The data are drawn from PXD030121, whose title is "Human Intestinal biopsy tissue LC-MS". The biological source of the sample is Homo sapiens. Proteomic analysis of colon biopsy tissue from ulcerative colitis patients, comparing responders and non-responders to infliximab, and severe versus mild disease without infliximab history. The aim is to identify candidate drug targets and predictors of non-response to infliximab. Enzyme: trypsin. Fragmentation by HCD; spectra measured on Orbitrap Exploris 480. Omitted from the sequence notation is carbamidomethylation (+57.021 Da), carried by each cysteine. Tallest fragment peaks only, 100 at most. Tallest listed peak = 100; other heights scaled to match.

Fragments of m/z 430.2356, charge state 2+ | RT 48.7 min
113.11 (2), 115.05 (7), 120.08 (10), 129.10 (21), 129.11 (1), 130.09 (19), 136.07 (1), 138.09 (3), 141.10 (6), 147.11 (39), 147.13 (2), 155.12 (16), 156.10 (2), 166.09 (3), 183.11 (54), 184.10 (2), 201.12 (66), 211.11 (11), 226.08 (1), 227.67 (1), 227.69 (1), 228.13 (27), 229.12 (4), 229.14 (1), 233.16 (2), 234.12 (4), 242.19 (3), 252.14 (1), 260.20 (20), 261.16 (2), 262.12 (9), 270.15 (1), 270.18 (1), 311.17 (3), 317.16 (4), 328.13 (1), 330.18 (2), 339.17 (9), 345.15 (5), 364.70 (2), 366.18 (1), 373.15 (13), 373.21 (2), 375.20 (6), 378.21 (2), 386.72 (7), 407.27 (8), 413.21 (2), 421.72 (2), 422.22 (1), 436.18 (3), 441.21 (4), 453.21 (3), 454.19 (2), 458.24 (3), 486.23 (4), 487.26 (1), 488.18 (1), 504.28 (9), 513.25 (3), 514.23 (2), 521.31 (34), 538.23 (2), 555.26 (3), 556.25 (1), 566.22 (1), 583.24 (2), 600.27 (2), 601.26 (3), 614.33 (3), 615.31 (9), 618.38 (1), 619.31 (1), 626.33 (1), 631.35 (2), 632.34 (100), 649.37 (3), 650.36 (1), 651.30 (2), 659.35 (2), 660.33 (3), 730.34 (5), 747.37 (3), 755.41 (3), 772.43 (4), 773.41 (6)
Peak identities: 147.11 (y1 +K), 260.20 (y2 +L), 407.27 (y3 +F), 521.31 (y4 +N), 261.16 (y4^2), 649.37 (y5 +Q), 211.11 (b2 +D(-18.01)L), 339.17 (b3 +Q), 453.21 (b4 +N), 600.27 (b5 +F), 129.10 (y1-H2O), 130.09 (y1-NH3), 242.19 (y2-H2O), 504.28 (y4-NH3), 632.34 (y5-NH3), 373.21 (y6-NH3^2), 436.18 (b4-NH3), 583.24 (b5-NH3), 183.11 (a2), 311.17 (a3), 421.72 (parent-NH3^2), 234.12 (internal NF-CO), 262.12 (internal NF), 375.20 (internal NFL), 120.08 (imm. F)
Match: D(-18.01)LQNFLK (probable)
Molecular formula: C40H62N10O11; Monoisotopic mass: 858.4600 Da; Precursor error: -3.8 ppm; Explained intensity: 58%; Cleavages seen: 5 of 6; Protein: Protein S100-A9 (S100A9, P06702); Observed mass: 858.457 Da